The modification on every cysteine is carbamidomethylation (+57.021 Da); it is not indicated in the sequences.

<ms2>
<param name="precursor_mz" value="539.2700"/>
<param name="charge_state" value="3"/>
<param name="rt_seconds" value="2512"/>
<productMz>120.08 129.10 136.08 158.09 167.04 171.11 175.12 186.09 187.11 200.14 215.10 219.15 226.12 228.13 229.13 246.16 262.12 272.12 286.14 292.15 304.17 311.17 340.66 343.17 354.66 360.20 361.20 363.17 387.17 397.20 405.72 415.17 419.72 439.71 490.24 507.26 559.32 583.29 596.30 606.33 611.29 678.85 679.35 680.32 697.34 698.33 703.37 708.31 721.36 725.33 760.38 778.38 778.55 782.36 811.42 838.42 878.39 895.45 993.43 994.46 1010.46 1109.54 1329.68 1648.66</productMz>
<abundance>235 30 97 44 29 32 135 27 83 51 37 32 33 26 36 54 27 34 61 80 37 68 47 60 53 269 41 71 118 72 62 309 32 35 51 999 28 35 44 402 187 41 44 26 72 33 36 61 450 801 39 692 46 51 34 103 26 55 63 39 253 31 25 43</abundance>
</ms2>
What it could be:
1) GGYHPVNIGDVFNAR	0.99
PTMs: none
Precursor mass error: -1.3 ppm
Bond coverage: 10 of 14
Protein match: Serine/threonine-protein kinase spk-1 (spk-1, Q03563)
Location: 407-421
Neutral mass: 1614.788 Da
Peak assignments:
| m/z | ion |
|---|---|
| 120.08 | imm(F) |
| 136.08 | imm(Y) |
| 158.09 | y1-17 |
| 171.11 | internal-IG |
| 175.12 | y1 |
| 186.09 | internal-NA |
| 187.11 | internal-DV-28 |
| 200.14 | internal-NI-28 |
| 215.10 | internal-DV |
| 228.13 | internal-NI |
| 229.13 | y2-17 |
| 246.16 | y2 |
| 262.12 | internal-FN |
| 272.12 | internal-GDV |
| 286.14 | internal-IGD |
| 311.17 | internal-PVN |
| 343.17 | y3-17 |
| 354.66 | b7-17^2 |
| 360.20 | y3 |
| 363.17 | b7^2 |
| 387.17 | a4 |
| 415.17 | b4 |
| 419.72 | b8^2 |
| 439.71 | b9-17^2 |
| 490.24 | y4-17 |
| 507.26 | y4 |
| 583.29 | a6 |
| 596.30 | internal-PVNIGD |
| 606.33 | y5 |
| 611.29 | b6 |
| 697.34 | a7 |
| 708.31 | b7-17 |
| 721.36 | y6 |
| 725.33 | b7 |
| 778.38 | y7 |
| 838.42 | b8 |
| 993.43 | b10-17 |
| 1010.46 | b10 |

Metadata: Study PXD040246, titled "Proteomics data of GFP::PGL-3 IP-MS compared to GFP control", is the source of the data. The sample originates from Caenorhabditis elegans. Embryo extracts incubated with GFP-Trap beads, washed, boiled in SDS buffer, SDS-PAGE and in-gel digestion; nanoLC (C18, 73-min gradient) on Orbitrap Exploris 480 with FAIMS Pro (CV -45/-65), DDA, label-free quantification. Experimental condition: material: embryos; treatment: heat stress (26 °C); extract: GFP-Trap immunoprecipitation. The protease used was trypsin. Acquisition details: instrument Orbitrap Exploris 480, fragmentation HCD.